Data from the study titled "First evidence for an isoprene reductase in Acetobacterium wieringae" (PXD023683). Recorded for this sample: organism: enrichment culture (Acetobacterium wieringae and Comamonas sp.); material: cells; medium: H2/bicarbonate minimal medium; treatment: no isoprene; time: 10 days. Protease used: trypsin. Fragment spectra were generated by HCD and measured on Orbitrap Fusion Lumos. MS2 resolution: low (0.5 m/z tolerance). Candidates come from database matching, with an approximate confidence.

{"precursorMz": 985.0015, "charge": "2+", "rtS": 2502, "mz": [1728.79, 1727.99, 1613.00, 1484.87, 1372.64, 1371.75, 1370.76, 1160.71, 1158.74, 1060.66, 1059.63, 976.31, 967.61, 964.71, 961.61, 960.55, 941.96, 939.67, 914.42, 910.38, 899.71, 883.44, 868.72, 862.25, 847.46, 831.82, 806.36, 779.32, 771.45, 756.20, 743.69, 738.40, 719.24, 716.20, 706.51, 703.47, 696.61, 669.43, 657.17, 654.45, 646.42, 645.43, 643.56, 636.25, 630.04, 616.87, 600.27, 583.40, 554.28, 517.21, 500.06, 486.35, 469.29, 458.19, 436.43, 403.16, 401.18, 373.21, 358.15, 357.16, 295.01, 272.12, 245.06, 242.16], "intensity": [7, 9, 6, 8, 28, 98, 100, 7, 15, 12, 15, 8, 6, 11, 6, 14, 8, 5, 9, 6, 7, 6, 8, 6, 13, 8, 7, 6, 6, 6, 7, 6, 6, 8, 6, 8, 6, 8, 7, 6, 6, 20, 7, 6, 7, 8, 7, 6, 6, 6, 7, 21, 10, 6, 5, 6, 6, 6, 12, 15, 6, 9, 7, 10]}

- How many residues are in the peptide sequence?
  17 amino acid residues.

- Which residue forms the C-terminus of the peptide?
  Arginine (R)

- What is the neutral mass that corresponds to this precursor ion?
  Subtract 1.00728 from the m/z and multiply the result by 2: 1967.988 Da.

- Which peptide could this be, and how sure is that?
  LQDELPDVVLSDIEMPR, 99%

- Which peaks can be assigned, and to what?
  1370.76 y12+, 1371.75 y12+ isotope, 486.35 b4+, 645.43 y5+, 1158.74 y10+, 357.16 b3+, 1059.63 y9+, 960.55 y8+, 847.46 y7+, 1060.66 y9+ isotope, 469.29 b4-NH3+, 242.16 b2+, 272.12 y2+, 1727.99 y15+, 403.16 y3+, 458.19 a4+, 910.38 b8+, 696.61 b6+, 1613.00 y14+, 961.61 y8+ isotope, 646.42 y5+ isotope

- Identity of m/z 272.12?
  The ion y2+ accounts for m/z 272.12: the last 2 residues (PR), charge 1+.

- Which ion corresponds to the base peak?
  m/z 1370.76 represents y12+, namely the last 12 residues (PDVVLSDIEMPR), charge 1+.

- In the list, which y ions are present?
  y2, y3, y5, y7, y8, y9, y10, y12, y14 and y15.